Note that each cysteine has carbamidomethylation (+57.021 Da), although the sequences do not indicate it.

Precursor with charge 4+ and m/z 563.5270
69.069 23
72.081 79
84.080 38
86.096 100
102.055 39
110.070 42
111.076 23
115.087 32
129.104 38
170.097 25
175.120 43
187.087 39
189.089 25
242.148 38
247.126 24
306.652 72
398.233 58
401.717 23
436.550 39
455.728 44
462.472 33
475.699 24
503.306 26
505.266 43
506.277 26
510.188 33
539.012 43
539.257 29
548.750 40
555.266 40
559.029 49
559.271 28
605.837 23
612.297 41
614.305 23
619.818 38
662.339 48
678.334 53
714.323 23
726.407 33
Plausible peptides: {"VHRKEDMILDCELNWHR": "high"}
Mods: only the fixed ones
Calculated monoisotopic mass: 2250.0786 Da
Error: +0.1 ppm
Intensity explained: 41%
Precursor neutral mass: 2250.079 Da
Order taken from the database: V1-M7, L9-L13, N14-H16
Peaks accounted for:
175.120,y1 +R
612.297,y4 +NWH
306.652,y4²⁺
678.334,y10²⁺
505.266,b8²⁺
559.029,prec-H2O⁴⁺
559.271,prec-NH3⁴⁺
72.081,imm(V)
84.080,imm(K-NH3)
86.096,imm(L/I)
102.055,imm(E)
110.070,imm(H)

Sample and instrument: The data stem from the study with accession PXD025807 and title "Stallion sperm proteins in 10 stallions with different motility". Material from Equus caballus was analysed. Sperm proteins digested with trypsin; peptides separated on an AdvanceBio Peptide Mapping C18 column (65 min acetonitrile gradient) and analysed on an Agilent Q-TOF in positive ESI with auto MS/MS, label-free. Experimental condition: material: spermatozoa; method: reversed-phase UHPLC, positive ESI, Q-TOF, auto MS/MS, label-free. Cleaved with trypsin. Precursors were fragmented using CID.